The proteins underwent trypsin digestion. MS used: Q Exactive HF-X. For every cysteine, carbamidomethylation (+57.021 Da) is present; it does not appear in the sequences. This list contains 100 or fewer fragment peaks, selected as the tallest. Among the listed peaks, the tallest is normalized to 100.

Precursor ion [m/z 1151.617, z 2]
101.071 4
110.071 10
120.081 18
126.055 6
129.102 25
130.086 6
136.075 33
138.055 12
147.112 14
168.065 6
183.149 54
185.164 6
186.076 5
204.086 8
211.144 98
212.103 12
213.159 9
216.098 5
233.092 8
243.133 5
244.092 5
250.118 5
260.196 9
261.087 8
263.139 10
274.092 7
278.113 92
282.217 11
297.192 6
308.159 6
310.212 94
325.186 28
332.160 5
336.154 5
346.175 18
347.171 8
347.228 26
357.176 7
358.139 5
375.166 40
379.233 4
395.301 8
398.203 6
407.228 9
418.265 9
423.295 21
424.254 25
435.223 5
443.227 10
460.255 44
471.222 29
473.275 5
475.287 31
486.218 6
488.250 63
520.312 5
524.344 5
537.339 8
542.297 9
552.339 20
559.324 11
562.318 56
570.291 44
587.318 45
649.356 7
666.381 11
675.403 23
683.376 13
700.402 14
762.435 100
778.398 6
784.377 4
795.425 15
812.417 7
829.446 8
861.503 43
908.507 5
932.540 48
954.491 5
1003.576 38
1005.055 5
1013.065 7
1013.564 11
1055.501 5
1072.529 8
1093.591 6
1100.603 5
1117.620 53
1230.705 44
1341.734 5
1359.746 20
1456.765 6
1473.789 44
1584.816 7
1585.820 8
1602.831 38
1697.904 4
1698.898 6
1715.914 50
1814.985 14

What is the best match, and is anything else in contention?
1. YNPLVLENELNAAVSLSGASLK, 99%

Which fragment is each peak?
147.112  y1
260.196  y2
347.228  y3
418.265  y4
475.287  y5
562.318  y6
675.403  y7
762.435  y8
861.503  y9
932.540  y10
1003.576  y11
1117.620  y12
1230.705  y13
1359.746  y14
1473.789  y15
1602.831  y16
1715.914  y17
1814.985  y18
1013.065  y20^2+
278.113  b2
375.166  b3
488.250  b4
587.318  b5
700.402  b6
829.446  b7
1072.529  b9
129.102  y1-18
130.086  y1-17
1100.603  y12-17
1341.734  y14-18
1456.765  y15-17
1584.816  y16-18
1697.904  y17-18
1698.898  y17-17
261.087  b2-17
358.139  b3-17
471.222  b4-17
570.291  b5-17
683.376  b6-17
812.417  b7-17
1055.501  b9-17
250.118  a2
347.171  a3
460.255  a4
559.324  a5
183.149  PL-28 internal
185.164  LV-28 internal
211.144  PL internal
212.103  NP internal
213.159  LV internal
216.098  SGA internal
243.133  LE internal
244.092  EN internal
310.212  PLV internal
325.186  NPL internal
357.176  LEN internal
423.295  PLVL internal
424.254  NPLV internal
486.218  LENE internal
552.339  PLVLE internal
666.381  PLVLEN internal
136.075  imm Y
1013.564  y20^2+ isotope
1585.820  y16-18 isotope

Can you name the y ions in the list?
y1, y2, y3, y4, y5, y6, y7, y8, y9, y10, y11, y12, y13, y14, y15, y16, y17, y18 and y20.

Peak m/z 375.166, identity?
m/z 375.166 is due to b3, that is, the first 3 residues (YNP), charge 1+.

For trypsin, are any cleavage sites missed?
Count: 0.